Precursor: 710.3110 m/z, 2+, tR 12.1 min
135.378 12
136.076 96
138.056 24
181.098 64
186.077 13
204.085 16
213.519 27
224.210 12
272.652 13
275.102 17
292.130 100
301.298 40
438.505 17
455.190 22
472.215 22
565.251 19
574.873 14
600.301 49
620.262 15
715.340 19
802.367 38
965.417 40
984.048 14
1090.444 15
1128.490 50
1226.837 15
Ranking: {"YQYYSN(deam)KHC(cam)R": "very high, 98%"}
Modified residues: deamidation on N6 and carbamidomethylation on C9; Elemental formula: C62H86N18O19S; Monoisotopic mass: 1418.6037 Da; Mass error: +2.6 ppm; Share of listed intensity explained: 60%; Backbone bonds with an ion: 6 of 9; Protein: Phospholipase A2, membrane associated (PLA2G2A, P14555); Position in protein: 129-138; Order not shown by the fragments: Y1-Q2, H8-R10
Marked peaks:
immonium Y: 136.076
b2-NH3+: 275.102
b2+: 292.130
b3+: 455.190
y3+: 472.215
y4+: 600.301
y9-NH3++: 620.262
y5+: 715.340
y6+: 802.367
y7+: 965.417
y8+: 1128.490

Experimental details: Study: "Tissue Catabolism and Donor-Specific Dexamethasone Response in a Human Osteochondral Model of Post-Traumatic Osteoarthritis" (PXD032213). Organism(s): Homo sapiens. The sample: material: articular cartilage; clinical group: normal (Collins grade 0-1); treatment: no treatment; time: 21 days culture; medium: low-glucose phenol red-free DMEM. Enzyme used for proteolysis: trypsin. MS/MS on Q Exactive HF-X, fragmentation by HCD.